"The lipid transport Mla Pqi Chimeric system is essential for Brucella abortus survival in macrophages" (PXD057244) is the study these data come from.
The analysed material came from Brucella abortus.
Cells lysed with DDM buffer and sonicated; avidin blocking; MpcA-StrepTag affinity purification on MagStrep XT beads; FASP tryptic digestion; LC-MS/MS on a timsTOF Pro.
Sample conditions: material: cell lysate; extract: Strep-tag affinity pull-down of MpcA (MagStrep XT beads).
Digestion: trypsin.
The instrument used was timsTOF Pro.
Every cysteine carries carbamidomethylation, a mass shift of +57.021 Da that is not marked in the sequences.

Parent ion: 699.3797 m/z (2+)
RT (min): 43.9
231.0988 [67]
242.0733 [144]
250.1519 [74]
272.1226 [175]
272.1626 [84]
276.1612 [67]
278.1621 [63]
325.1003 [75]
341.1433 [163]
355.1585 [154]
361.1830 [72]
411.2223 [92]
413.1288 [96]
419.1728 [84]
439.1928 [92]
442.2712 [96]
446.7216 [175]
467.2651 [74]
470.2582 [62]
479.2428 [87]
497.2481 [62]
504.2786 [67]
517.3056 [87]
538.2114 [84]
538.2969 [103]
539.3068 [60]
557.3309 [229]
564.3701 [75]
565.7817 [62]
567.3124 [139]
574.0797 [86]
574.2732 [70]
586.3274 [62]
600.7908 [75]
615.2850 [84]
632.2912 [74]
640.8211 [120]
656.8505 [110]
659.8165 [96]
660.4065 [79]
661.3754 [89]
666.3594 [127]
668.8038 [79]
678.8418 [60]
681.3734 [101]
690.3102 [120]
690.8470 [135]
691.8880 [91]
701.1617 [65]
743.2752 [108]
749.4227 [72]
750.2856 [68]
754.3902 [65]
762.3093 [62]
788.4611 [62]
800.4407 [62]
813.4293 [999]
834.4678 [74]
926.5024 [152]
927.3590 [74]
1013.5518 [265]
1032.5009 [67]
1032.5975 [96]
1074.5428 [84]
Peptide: VGDLSIFQYVTR
Estimated confidence: secure
Elemental formula: C64H100N16O19
Error: +7.0 ppm
Explained intensity: 30%
Backbone bonds with an ion: 7 of 11
Source protein: Replicative DNA helicase (dnaB, Q57ER7)
Species: Brucella abortus
Neutral mass: 1396.745 Da
Order not shown by the fragments: V1-D3, Y9-V10, T11-R12
Ion assignments: 276.1612 (y2), 538.2969 (y4), 666.3594 (y5), 813.4293 (y6), 926.5024 (y7), 1013.5518 (y8), 272.1226 (b3), 567.3124 (b6-18), 439.1928 (int(FQY))